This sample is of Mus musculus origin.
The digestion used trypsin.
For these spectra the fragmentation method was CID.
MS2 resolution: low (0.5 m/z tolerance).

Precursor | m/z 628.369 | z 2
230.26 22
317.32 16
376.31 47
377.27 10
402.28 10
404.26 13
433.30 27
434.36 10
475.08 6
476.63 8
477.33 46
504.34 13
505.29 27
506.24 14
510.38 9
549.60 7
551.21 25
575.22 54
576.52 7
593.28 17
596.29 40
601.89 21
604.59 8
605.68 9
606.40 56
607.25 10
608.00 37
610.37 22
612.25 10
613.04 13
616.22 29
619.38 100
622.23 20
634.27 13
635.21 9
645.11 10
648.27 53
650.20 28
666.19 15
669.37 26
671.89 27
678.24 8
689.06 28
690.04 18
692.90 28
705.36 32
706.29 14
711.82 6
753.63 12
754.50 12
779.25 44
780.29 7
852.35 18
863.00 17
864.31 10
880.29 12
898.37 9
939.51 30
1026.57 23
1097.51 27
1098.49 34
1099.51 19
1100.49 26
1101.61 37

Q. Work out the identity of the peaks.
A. y1 +K(+229.16) (376.31), y2 +T (477.33), y3 +E (606.40), y4 +V (705.36), y5 +F (852.35), y6 +S (939.51), b1 +(+229.16)-S (317.32), b2 +S (404.26), b3 +F (551.21), b4 +V (650.20), b5 +E (779.25), b6 +T (880.29), precursor-H2O++ (619.38), y1 isotope (377.27), y3 isotope (607.25), y4 isotope (706.29), b5 isotope (780.29)

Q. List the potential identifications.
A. (+229.16)-SSFVETK(+229.16) [very high, 99%]